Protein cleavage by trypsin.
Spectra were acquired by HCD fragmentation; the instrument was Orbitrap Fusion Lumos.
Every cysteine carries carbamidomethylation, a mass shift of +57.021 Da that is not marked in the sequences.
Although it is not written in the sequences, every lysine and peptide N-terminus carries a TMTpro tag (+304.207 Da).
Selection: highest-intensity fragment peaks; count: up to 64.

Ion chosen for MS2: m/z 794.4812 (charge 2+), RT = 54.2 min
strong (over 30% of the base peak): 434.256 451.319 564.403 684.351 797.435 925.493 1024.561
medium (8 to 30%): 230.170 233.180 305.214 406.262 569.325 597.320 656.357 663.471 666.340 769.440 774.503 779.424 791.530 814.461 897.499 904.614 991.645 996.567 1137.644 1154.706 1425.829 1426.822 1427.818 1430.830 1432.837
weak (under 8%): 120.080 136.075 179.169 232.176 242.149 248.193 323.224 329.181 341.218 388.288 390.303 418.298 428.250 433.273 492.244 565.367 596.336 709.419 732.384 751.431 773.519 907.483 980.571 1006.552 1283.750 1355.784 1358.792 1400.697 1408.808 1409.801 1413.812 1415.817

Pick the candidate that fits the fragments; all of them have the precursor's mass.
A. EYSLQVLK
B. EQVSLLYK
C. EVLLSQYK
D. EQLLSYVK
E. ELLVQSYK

A, which is EYSLQVLK.

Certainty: 99%
Interpreted peaks: Imm-Y = 136.08, int LQ = 242.15, intact tag = 305.21, int SLQ = 329.18, int LQV = 341.22, a1 = 406.26, int SLQV = 428.25, b1 = 434.26, y1 = 451.32, int YSLQ = 492.24, y2 = 564.40, a2 = 569.33, b2 = 597.32, a3 = 656.36, y3 = 663.47, b3-H2O = 666.34, b3 = 684.35, a4 = 769.44, y4-H2O = 773.52, y4-NH3 = 774.50, b4-H2O = 779.42, y4 = 791.53, b4 = 797.44, a5 = 897.50, y5 = 904.61, b5-H2O = 907.48, b5 = 925.49, y6 = 991.65, a6 = 996.57, b6-H2O = 1006.55, b6 = 1024.56, b7 = 1137.64, y7 = 1154.71